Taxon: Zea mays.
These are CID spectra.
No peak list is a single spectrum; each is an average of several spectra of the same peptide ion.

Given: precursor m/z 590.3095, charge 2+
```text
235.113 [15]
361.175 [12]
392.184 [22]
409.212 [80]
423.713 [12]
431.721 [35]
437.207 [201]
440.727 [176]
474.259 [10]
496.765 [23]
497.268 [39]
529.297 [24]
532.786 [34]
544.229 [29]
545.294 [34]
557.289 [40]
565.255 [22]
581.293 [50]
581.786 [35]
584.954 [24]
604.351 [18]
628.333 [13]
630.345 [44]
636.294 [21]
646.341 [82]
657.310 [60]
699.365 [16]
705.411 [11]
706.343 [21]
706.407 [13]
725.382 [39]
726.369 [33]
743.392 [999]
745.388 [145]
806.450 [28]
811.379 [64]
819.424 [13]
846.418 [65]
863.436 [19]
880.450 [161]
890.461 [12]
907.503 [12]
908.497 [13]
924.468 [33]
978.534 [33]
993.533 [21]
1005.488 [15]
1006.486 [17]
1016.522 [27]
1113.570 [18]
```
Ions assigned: 361.175 is y3, 474.259 is y4, 545.294 is y5, 646.341 is y6, 743.392 is y7, 880.450 is y8, 440.727 is y8^2+, 993.533 is y9, 497.268 is y9^2+, 532.786 is y10^2+, 437.207 is b4, 706.343 is b7, 819.424 is b8, 890.461 is b9, 1005.488 is b10, 628.333 is y6-H2O, 725.382 is y7-H2O, 726.369 is y7-NH3, 431.721 is y8-H2O^2+, 409.212 is a4, 581.293 is parent-H2O^2+, 581.786 is parent-NH3^2+, 235.113 is HP internal, 1006.486 is b10 isotope
Interpretation: DAIHPTALADR, probability 99%
Modified residues: none | Molecular formula: C50H82N16O17 | Calculated monoisotopic mass: 1178.6044 Da | Bond coverage: 10 of 10